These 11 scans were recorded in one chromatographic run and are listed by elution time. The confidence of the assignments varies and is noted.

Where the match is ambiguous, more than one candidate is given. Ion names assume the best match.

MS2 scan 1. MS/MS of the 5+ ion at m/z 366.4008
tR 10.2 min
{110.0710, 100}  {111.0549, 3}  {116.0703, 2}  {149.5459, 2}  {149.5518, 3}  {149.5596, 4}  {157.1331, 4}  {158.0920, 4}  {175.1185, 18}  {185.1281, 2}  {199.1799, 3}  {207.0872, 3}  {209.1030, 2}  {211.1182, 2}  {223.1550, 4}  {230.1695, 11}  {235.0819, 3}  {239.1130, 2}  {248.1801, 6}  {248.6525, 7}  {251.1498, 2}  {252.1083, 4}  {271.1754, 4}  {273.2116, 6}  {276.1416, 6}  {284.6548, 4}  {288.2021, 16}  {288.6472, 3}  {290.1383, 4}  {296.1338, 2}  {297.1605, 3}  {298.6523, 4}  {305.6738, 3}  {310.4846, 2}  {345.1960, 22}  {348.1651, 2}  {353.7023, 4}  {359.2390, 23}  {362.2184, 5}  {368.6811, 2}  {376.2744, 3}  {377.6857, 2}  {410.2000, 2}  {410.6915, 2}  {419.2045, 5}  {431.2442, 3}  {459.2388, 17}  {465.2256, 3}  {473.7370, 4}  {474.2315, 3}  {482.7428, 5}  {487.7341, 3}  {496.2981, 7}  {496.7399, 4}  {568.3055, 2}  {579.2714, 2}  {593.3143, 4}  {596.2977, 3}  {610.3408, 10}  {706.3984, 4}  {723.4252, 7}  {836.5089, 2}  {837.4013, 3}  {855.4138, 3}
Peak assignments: {"110.0710": "imm(H)", "157.1331": "int(AL-CO)", "158.0920": "y1-NH3", "175.1185": "y1", "185.1281": "int(AL)", "209.1030": "int(HA)", "211.1182": "int(HT-CO)", "223.1550": "int(HI-CO)", "230.1695": "intact tag", "239.1130": "int(HT)", "248.6525": "y4^2+", "251.1498": "int(HI)", "252.1083": "int(NH)", "271.1754": "y2-NH3", "288.2021": "y2", "290.1383": "b3-NH3^2+", "296.1338": "int(HTG)", "297.1605": "y5-NH3^2+", "298.6523": "b3^2+", "305.6738": "y5^2+", "345.1960": "b1", "353.7023": "y6-NH3^2+", "359.2390": "y3", "362.2184": "y6^2+", "368.6811": "b5-H2O^2+", "377.6857": "b5^2+", "419.2045": "b6-H2O^2+", "431.2442": "a2", "459.2388": "b2", "487.7341": "b7-H2O^2+", "496.2981": "y4", "496.7399": "b7^2+", "568.3055": "a3", "579.2714": "b3-NH3", "593.3143": "y5-NH3", "596.2977": "b3", "610.3408": "y5", "706.3984": "y6-NH3", "723.4252": "y6", "836.5089": "y7", "837.4013": "b6-H2O", "855.4138": "b6"}
Top hit: (+229.16)-N(+0.98)NHTGTHILNHALR - probable
Theoretical neutral mass: 1826.9703 Da | Error: -1.4 ppm | Intensity explained: 81% | Observed mass: 1826.968 Da

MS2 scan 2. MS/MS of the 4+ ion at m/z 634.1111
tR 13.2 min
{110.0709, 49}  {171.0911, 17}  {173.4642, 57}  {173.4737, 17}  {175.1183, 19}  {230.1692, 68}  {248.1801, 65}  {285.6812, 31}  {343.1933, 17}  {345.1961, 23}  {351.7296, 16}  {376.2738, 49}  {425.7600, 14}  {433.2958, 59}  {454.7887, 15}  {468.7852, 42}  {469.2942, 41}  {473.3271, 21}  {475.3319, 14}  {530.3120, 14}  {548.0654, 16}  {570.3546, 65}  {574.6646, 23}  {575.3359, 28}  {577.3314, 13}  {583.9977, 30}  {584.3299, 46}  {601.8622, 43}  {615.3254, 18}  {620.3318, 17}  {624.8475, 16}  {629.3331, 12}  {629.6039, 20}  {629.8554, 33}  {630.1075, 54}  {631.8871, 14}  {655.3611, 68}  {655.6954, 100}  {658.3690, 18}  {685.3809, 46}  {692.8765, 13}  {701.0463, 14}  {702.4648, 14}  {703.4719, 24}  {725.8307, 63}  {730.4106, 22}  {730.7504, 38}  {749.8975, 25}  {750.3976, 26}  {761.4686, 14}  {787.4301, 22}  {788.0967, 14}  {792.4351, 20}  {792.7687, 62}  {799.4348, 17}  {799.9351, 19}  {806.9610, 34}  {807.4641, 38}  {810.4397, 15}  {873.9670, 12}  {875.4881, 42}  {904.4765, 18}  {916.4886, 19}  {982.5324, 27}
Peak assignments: -
Top hit: no peptide assigned
Observed mass: 2532.415 Da

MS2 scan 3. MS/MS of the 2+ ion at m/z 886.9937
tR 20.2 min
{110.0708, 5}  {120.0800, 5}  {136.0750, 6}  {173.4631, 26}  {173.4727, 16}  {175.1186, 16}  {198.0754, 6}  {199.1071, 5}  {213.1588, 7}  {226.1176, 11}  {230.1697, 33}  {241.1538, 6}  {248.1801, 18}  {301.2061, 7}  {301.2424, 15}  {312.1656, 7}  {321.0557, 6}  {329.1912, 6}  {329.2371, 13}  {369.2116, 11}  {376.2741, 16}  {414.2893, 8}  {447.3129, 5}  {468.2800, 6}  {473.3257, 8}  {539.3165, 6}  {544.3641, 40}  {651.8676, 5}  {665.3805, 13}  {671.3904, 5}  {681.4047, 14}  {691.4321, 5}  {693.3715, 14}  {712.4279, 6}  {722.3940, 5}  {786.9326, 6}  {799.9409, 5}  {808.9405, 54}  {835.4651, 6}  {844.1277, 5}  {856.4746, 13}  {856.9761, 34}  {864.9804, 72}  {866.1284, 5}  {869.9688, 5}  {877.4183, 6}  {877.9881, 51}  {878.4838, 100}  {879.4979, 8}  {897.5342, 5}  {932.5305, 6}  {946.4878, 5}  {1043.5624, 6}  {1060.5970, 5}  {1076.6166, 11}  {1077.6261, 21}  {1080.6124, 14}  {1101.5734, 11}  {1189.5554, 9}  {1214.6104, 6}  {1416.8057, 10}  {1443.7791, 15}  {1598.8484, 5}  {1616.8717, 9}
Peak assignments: {"175.1186": "y1", "230.1697": "intact tag", "301.2061": "b1", "312.1656": "y3-NH3", "329.1912": "y3", "414.2893": "b2", "665.3805": "a4", "693.3715": "b4", "877.9881": "precursor-H2O^2+", "878.4838": "precursor-NH3^2+", "1080.6124": "y11", "1214.6104": "y12-NH3"}
Top hit: (+229.16)-ALQEGPQIVVGTPGR, carrying a sodium ion in place of a proton (+21.982 Da) at an undetermined site - uncertain
Observed mass: 1771.973 Da

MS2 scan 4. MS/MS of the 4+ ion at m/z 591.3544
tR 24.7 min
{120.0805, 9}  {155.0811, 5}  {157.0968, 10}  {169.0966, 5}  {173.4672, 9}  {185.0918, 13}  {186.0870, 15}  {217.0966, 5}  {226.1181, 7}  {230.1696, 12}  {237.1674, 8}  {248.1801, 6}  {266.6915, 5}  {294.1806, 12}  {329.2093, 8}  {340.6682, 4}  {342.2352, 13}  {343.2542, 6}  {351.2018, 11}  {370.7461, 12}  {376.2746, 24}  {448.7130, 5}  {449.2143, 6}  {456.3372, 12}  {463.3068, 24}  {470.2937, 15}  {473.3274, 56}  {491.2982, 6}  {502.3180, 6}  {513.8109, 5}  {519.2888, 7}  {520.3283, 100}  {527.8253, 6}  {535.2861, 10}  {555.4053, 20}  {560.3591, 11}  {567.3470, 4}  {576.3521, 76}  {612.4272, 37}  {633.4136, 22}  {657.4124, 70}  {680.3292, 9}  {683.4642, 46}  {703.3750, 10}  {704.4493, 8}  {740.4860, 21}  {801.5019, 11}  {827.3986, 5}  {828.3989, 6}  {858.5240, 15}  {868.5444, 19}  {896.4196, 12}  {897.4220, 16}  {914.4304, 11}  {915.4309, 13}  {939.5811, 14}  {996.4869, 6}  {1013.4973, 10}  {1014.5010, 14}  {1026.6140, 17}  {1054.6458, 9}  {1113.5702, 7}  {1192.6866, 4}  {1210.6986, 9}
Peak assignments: {"155.0811": "int(GP)", "157.0968": "int(VG)", "169.0966": "int(PA)", "185.0918": "int(SP)", "186.0870": "int(GQ)", "226.1181": "int(GPA)", "230.1696": "intact tag", "294.1806": "int(PPV)", "343.2542": "b1", "351.2018": "int(PPVG)", "376.2746": "y1", "456.3372": "b2", "463.3068": "y2", "470.2937": "y8-H2O^2+", "502.3180": "y3-H2O", "519.2888": "int(PPVGPA)", "520.3283": "y3", "527.8253": "y9^2+", "535.2861": "int(PSPPVG)", "555.4053": "b3", "567.3470": "y10-H2O^2+", "576.3521": "y10^2+", "612.4272": "b4", "633.4136": "y4", "683.4642": "b5", "704.4493": "y5", "740.4860": "b6", "801.5019": "y6", "858.5240": "y7", "868.5444": "b7", "939.5811": "b8", "1026.6140": "b9", "1054.6458": "y9", "1192.6866": "b11-H2O", "1210.6986": "b11"}
Top hit: (+229.16)-IIVGAGQASPSPPVGPALGSK(+229.16) with an M+1 precursor - secure
Theoretical neutral mass: 2360.3833 Da | Intensity explained: 64% | Observed mass: 2361.388 Da (M+1 peak)

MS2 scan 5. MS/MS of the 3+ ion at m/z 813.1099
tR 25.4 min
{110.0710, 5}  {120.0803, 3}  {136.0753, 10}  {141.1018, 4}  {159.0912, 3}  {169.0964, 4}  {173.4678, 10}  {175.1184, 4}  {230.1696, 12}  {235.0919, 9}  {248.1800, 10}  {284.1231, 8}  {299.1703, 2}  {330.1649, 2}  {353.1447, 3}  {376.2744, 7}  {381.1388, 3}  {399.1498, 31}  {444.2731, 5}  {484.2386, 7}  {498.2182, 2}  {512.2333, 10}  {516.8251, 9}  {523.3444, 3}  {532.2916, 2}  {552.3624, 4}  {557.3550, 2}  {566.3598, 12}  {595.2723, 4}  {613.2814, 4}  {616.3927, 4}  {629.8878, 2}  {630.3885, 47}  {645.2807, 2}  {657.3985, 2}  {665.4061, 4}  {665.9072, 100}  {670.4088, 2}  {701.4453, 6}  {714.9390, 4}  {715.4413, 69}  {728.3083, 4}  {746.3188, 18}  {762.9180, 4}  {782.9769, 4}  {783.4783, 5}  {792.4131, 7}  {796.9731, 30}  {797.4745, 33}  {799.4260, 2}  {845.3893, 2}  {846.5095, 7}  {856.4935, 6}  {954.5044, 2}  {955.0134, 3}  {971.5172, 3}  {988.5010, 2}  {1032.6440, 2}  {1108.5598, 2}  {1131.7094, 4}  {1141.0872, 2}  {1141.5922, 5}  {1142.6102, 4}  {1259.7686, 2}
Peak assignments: {"136.0753": "imm(Y)", "141.1018": "int(PA-CO)", "169.0964": "int(PA)", "230.1696": "intact tag", "235.0919": "y2", "284.1231": "int(PAD)", "299.1703": "int(VQA)", "330.1649": "y3-H2O", "399.1498": "int(PADD)", "512.2333": "int(PADDL)", "516.8251": "b6^2+", "557.3550": "b7-H2O^2+", "566.3598": "b7^2+", "613.2814": "int(PADDLT)", "630.3885": "b8^2+", "657.3985": "b9-NH3^2+", "665.9072": "b9^2+", "715.4413": "b10^2+", "728.3083": "y7-H2O", "746.3188": "y7", "796.9731": "b11^2+", "797.4745": "b11^2+ isotope", "845.3893": "y8", "846.5095": "b12^2+", "1032.6440": "b6", "1131.7094": "b7", "1259.7686": "b8"}
Top hit: (+229.16)-K(+229.16)GSITSVQAVYVPADDLTD - probable
Theoretical neutral mass: 2436.3154 Da | Error: -3.1 ppm | Intensity explained: 75% | Observed mass: 2436.308 Da

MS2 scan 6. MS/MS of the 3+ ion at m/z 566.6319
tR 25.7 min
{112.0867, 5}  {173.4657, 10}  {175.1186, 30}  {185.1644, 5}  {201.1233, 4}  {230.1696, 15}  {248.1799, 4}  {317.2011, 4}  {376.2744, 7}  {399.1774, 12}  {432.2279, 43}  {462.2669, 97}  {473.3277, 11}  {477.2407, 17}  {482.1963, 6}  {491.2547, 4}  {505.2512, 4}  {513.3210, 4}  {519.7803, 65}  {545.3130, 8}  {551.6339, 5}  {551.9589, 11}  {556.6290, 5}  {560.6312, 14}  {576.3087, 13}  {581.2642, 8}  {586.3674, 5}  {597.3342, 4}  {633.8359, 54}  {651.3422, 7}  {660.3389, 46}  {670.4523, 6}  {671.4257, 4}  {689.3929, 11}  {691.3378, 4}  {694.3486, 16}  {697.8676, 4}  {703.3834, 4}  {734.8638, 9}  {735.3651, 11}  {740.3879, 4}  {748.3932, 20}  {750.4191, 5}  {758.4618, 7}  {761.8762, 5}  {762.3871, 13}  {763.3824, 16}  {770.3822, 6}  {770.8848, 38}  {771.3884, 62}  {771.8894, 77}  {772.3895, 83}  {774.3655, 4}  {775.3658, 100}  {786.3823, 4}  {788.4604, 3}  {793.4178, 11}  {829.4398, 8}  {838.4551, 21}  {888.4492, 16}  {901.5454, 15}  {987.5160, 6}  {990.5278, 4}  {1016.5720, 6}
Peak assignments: {"112.0867": "imm(R-NH3)", "175.1186": "y1", "230.1696": "intact tag", "317.2011": "b1", "432.2279": "b2", "477.2407": "y5", "519.7803": "y10^2+", "545.3130": "b3", "560.6312": "precursor-H2O^3+", "576.3087": "y6", "633.8359": "y12^2+", "660.3389": "b4", "689.3929": "y7", "788.4604": "y8", "901.5454": "y9"}
Top hit: (+229.16)-SDIDDIVLVGGSTR plus a sodium ion in place of a proton (+21.982 Da), site not determined - probable
Observed mass: 1696.874 Da

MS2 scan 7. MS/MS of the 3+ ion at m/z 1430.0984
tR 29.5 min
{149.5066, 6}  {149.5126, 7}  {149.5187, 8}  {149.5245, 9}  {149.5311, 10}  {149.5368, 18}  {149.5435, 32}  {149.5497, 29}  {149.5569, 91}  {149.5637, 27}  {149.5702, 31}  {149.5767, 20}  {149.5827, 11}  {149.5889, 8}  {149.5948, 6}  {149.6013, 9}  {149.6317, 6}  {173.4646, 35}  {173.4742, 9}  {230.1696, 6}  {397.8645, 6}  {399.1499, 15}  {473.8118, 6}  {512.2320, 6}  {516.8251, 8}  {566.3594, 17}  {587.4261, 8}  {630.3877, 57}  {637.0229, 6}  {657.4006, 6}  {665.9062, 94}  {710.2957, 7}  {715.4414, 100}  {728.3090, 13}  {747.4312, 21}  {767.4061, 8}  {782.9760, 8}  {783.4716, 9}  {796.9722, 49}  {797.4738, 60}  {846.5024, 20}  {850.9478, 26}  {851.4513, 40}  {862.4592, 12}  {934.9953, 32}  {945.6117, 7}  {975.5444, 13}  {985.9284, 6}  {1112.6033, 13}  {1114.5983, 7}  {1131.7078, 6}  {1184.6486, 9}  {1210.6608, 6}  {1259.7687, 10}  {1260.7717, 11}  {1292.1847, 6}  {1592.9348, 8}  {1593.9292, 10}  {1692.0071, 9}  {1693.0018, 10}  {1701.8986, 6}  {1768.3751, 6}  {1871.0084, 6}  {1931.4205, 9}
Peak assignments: {"230.1696": "intact tag", "399.1499": "int(PADD)", "512.2320": "int(PADDL)", "516.8251": "b6^2+", "566.3594": "b7^2+", "587.4261": "b1", "630.3877": "b8^2+", "665.9062": "b9^2+", "715.4414": "b10^2+", "747.4312": "y7", "796.9722": "b11^2+", "797.4738": "b11^2+ isotope", "846.5024": "b12^2+", "850.9478": "y16^2+", "851.4513": "y16^2+ isotope", "862.4592": "y8", "934.9953": "y18^2+", "945.6117": "b5", "975.5444": "y9", "1112.6033": "y10", "1131.7078": "b7", "1259.7687": "b8", "1260.7717": "b8 isotope", "1592.9348": "b11", "1593.9292": "b11 isotope", "1692.0071": "b12", "1693.0018": "b12 isotope"}
Top hit: (+229.16)-K(+229.16)GSITSVQAVYVPADDLTDPAPATTFAHLDATTVLSR with an M+1 precursor - probable
Theoretical neutral mass: 4286.2840 Da | Intensity explained: 57% | Observed mass: 4287.273 Da (M+1 peak)

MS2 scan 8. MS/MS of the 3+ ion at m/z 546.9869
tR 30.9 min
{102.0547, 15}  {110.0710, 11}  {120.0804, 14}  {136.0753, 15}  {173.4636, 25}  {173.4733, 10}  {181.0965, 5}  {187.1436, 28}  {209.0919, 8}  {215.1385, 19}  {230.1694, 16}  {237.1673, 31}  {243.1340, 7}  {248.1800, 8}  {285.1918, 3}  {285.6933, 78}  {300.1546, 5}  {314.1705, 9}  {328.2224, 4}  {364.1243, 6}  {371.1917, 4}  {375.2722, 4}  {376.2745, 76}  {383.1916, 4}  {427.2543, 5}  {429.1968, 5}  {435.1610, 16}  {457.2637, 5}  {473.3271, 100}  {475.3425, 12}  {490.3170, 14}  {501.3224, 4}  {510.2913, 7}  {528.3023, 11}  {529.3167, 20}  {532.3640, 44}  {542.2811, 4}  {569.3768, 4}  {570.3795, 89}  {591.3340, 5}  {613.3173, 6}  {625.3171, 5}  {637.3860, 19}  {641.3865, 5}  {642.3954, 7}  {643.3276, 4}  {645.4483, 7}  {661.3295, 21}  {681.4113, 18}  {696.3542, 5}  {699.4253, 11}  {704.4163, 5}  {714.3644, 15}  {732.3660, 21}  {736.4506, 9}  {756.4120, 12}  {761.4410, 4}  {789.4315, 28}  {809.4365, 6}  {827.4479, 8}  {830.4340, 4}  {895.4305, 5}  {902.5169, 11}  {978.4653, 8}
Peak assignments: {"102.0547": "imm(E)", "187.1436": "a2", "215.1385": "b2", "230.1694": "intact tag", "237.1673": "y2^2+", "243.1340": "int(LE)", "285.6933": "y3^2+", "300.1546": "int(AID)", "314.1705": "int(LEA)", "328.2224": "b3", "371.1917": "int(AIDA)", "376.2745": "y1", "427.2543": "int(LLEA)", "429.1968": "int(EAID)", "457.2637": "b4", "473.3271": "y2", "510.2913": "b5-H2O", "528.3023": "b5", "570.3795": "y3", "641.3865": "b6", "681.4113": "y4-H2O", "699.4253": "y4", "756.4120": "b7", "809.4365": "b8-H2O", "827.4479": "b8"}
Top hit: TLLEAIDAIEPPK(+229.16) - secure
Theoretical neutral mass: 1637.9443 Da | Error: -3.3 ppm | Intensity explained: 58% | Observed mass: 1637.939 Da

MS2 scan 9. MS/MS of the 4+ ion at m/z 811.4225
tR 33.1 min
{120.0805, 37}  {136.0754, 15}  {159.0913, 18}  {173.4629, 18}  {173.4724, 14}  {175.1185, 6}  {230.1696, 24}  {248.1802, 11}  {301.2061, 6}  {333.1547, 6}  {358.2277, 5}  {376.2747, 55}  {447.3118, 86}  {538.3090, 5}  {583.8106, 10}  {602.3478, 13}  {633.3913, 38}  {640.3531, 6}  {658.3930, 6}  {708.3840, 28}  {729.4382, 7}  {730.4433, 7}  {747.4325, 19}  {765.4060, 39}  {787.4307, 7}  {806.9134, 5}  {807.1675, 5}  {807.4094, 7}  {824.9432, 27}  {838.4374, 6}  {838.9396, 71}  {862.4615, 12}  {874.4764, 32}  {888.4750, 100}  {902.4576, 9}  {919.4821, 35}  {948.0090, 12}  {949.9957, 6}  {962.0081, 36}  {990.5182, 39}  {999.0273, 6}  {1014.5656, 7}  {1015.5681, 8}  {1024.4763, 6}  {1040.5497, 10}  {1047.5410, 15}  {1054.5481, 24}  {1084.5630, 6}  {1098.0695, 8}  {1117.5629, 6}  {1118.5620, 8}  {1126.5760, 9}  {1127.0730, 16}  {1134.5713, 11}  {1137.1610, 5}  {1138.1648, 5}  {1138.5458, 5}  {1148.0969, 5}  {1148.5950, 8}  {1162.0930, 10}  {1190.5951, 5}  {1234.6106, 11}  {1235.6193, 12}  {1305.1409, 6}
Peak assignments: {"120.0805": "imm(F)", "159.0913": "imm(W)", "230.1696": "intact tag", "301.2061": "b1", "333.1547": "int(FGQ)", "358.2277": "b2", "376.2747": "y1", "447.3118": "y2", "602.3478": "b4", "633.3913": "y3", "708.3840": "b11^2+", "747.4325": "y4", "765.4060": "b12^2+", "787.4307": "b6", "806.9134": "precursor-NH3^4+", "807.1675": "precursor-NH3^4+ isotope", "838.9396": "b13^2+", "862.4615": "y5", "888.4750": "b14^2+", "902.4576": "y6-NH3", "919.4821": "y6", "962.0081": "b15^2+", "990.5182": "y7", "1047.5410": "y8", "1054.5481": "b17^2+", "1098.0695": "b18^2+", "1126.5760": "b19^2+", "1127.0730": "b19^2+ isotope", "1134.5713": "y9", "1162.0930": "b20^2+", "1190.5951": "b21^2+", "1305.1409": "b23^2+"}
Top hit: (+229.16)-AGPFGQLFRPDNFVFGQSGAGN(+0.98)NWAK(+229.16) with an M+1 precursor - favoured or (+229.16)-AGPFGQLFRPDNFVFGQSGAGNN(+0.98)WAK(+229.16) with an M+1 precursor - outside chance
Observed mass: 3241.661 Da (M+1 peak)

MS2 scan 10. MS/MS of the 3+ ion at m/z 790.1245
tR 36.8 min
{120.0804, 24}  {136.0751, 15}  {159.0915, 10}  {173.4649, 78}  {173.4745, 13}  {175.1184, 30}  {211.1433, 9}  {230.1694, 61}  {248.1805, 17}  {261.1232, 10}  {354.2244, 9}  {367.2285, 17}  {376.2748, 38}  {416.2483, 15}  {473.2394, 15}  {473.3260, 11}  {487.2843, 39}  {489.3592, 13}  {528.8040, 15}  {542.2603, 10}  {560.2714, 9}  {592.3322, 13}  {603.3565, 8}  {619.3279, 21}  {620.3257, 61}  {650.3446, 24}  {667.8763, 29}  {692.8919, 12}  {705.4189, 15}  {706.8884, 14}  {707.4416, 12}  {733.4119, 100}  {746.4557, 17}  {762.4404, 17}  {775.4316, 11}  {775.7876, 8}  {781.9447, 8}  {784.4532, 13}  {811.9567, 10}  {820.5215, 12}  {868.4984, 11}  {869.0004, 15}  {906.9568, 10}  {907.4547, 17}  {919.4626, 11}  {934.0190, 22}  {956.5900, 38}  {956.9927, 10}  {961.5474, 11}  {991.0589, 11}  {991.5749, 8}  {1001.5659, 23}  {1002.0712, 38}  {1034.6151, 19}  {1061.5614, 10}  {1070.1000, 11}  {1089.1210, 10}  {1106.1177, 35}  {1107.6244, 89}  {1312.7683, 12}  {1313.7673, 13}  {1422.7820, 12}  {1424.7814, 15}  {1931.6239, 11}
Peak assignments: {"175.1184": "y1", "230.1694": "intact tag", "354.2244": "b5^2+", "367.2285": "b1", "650.3446": "b10^2+", "667.8763": "y11^2+", "706.8884": "b11^2+", "707.4416": "b5", "746.4557": "y6", "784.4532": "precursor-NH3^3+", "811.9567": "b13^2+", "820.5215": "b6", "868.4984": "b14^2+", "869.0004": "b14^2+ isotope", "934.0190": "b15^2+", "956.5900": "y8", "1001.5659": "y18^2+", "1002.0712": "y18^2+ isotope", "1034.6151": "b8", "1089.1210": "b18-NH3^2+"}
Top hit: (+229.16)-HGVLALVDENLPIIMILTR with a sodium ion in place of a proton (+21.982 Da) (unlocalised) - probable
Observed mass: 2367.352 Da

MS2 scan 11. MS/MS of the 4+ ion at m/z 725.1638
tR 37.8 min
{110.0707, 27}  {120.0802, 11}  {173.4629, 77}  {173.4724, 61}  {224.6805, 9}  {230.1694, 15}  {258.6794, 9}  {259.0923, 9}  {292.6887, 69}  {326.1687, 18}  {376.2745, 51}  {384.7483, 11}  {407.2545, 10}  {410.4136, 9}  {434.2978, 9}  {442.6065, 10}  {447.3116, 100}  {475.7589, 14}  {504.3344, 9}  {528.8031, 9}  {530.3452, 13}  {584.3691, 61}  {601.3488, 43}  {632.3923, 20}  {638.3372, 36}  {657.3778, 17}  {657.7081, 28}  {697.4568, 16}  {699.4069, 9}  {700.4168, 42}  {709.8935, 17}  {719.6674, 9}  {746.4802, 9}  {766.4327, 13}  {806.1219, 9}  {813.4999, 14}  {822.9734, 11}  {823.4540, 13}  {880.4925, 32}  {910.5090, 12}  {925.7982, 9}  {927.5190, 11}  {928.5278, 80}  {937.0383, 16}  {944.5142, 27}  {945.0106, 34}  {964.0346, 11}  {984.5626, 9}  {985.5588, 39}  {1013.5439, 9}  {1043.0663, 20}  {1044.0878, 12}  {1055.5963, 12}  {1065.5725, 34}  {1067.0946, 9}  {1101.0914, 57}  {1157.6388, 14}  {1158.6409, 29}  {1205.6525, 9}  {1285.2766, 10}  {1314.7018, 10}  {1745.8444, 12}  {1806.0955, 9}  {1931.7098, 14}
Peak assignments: {"110.0707": "imm(H)", "230.1694": "intact tag", "292.6887": "y3^2+", "326.1687": "int(IDP)", "376.2745": "y1", "384.7483": "y5^2+", "447.3116": "y2", "584.3691": "y3", "601.3488": "b4", "657.3778": "y16^3+", "657.7081": "y16^3+ isotope", "697.4568": "y4", "700.4168": "b5", "709.8935": "y11^2+", "766.4327": "y12^2+", "813.4999": "b6", "822.9734": "y13^2+", "823.4540": "y21^3+", "880.4925": "y14^2+", "910.5090": "b7-H2O", "928.5278": "b7", "937.0383": "y15^2+", "985.5588": "y16^2+", "1043.0663": "y17^2+"}
Top hit: (+229.16)-SLGNVIDPLDIISGIELEALHAK(+229.16) with a sodium ion in place of a proton (+21.982 Da) (unlocalised) - probable
Observed mass: 2896.626 Da

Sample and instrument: Material from Thermochaetoides thermophila was analysed. Sample details: strain: CGMCC 3.17990; material: mycelium; medium: CCM medium; time: 3 days growth; temperature: 30, 50 and 55 °C mixed in one TMT set; fraction: 9. Proteins were proteolysed with trypsin. For these measurements the instrument was Q Exactive Plus and fragmentation was done by HCD.